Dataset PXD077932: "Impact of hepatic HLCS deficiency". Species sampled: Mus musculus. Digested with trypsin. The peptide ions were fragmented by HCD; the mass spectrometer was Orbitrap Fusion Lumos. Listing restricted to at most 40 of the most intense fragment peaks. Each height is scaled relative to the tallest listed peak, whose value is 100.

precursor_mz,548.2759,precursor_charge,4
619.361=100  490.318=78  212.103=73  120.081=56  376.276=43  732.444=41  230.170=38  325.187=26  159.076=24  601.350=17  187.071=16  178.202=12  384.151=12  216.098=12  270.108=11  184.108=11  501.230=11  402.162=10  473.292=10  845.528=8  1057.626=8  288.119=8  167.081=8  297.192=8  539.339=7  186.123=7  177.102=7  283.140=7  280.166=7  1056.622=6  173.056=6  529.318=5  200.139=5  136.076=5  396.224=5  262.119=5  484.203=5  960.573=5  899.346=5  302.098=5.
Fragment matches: 376.276 is y1 +K[+229.1629] | 490.318 is y2 +N | 619.361 is y3 +E | 732.444 is y4 +L | 845.528 is y5 +I | 1056.622 is y7 +PN | 187.071 is b2 +DA | 288.119 is b3 +T | 402.162 is b4 +N | 501.230 is b5 +V | 473.292 is y2-NH3 | 601.350 is y3-H2O | 270.108 is b3-H2O | 384.151 is b4-H2O | 484.203 is b5-NH3 | 159.076 is a2 | 173.056 is int GD | 184.108 is int PN-CO | 212.103 is int PN | 216.098 is int TN | 262.119 is int GGF | 283.140 is int APN | 302.098 is int GDE | 325.187 is int PNI | 396.224 is int APNI | 120.081 is Imm-F | 230.170 is tag ion | 1057.626 is y7 iso1
ID: DATNVGDEGGFAPNILENK[+229.1629]
How sure: 99%
Modified residues: a TMT 6/10/11-plex tag on K19
Theoretical neutral mass: 2189.0803 Da
Precursor mass error: -2.7 ppm
Explained intensity: 89%
Taxon: Mus musculus
Observed mass: 2189.074 Da
Order not fixed by the main ion series: D1-A2, G6-A12, P13-N14